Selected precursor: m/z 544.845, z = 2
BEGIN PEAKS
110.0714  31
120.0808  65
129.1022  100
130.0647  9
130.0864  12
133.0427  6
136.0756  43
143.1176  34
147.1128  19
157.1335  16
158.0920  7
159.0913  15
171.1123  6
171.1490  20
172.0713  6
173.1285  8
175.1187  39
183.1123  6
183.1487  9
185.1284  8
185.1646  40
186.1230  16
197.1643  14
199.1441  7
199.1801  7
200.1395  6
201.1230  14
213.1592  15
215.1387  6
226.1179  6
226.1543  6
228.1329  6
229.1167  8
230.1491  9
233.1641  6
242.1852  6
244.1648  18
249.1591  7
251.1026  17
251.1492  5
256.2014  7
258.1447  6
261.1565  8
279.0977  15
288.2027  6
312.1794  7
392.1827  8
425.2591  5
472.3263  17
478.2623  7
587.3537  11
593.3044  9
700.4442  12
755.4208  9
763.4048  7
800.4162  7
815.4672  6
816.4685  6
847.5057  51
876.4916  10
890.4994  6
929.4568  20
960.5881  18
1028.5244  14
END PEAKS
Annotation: 175.1187 = y1 +R | 288.2027 = y2 +L | 472.3263 = y4 +AL | 587.3537 = y5 +D | 700.4442 = y6 +L | 847.5057 = y7 +F | 960.5881 = y8 +I | 242.1852 = b2 +KI | 158.0920 = y1-NH3 | 120.0808 = imm F
Top candidate: KIFLDALLR
Estimated probability: 99%
Close rivals: none close
PTMs: none
Theoretical neutral mass: 1087.6754 Da
Intensity explained: 24%
Backbone bonds with an ion: 7 of 8
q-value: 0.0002
Source protein: Apolipophorin (GEV33_014302, A0A8J6LD42)
Precursor neutral mass: 1087.675 Da
Order taken from the database: A6-L7

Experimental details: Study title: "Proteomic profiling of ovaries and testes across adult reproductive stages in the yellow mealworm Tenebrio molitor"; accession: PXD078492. Organism: Tenebrio molitor. Proteolysis: trypsin. The measurements used Q Exactive HF as the mass spectrometer and HCD for fragmentation.